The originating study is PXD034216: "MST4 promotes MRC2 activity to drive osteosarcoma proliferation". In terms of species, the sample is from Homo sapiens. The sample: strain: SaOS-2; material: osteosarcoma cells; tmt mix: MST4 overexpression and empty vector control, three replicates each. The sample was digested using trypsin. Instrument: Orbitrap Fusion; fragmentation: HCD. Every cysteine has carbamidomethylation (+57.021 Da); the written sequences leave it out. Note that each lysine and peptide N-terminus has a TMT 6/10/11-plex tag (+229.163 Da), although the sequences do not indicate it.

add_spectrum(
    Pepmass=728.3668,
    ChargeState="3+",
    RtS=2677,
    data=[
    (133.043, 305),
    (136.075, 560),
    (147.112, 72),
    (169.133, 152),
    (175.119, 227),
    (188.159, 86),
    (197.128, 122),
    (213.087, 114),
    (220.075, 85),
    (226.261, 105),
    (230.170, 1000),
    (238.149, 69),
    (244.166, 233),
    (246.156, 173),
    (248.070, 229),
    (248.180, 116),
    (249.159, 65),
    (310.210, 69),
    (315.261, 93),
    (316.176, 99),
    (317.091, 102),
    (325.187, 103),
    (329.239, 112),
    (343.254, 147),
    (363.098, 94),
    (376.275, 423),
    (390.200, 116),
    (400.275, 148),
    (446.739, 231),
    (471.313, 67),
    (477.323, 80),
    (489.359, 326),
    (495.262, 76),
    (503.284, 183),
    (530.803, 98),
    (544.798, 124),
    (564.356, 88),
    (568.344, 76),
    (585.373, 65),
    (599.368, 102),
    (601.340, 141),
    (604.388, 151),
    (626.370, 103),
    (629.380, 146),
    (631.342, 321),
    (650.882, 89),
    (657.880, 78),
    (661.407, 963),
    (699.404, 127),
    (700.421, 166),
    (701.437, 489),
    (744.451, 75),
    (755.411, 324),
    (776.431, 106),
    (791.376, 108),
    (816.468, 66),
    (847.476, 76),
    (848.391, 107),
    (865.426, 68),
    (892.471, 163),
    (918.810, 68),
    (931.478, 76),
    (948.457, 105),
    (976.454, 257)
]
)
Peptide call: CIQCGQYLDDPDLK
Estimated confidence: 99%
Alternatives: nothing close
Elemental formula: C88[13C]8H153N21[15N]2O30S2; Calculated mass: 2182.0804 Da; Precursor mass error: -0.8 ppm; Share of listed intensity explained: 41%; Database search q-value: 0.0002; Source protein: DNA (cytosine-5)-methyltransferase 1 (DNMT1, P26358); Residues whose order the peaks leave open: Y7-D9
Peak identities: 133.043 immonium C(cam); 136.075 immonium Y; 230.170 cleaved tag; 376.275 y1; 390.200 b1; 489.359 y2; 503.284 b2; 604.388 y3; 631.342 b3; 701.437 y4; 791.376 b4; 816.468 y5; 848.391 b5; 948.457 a6; 976.454 b6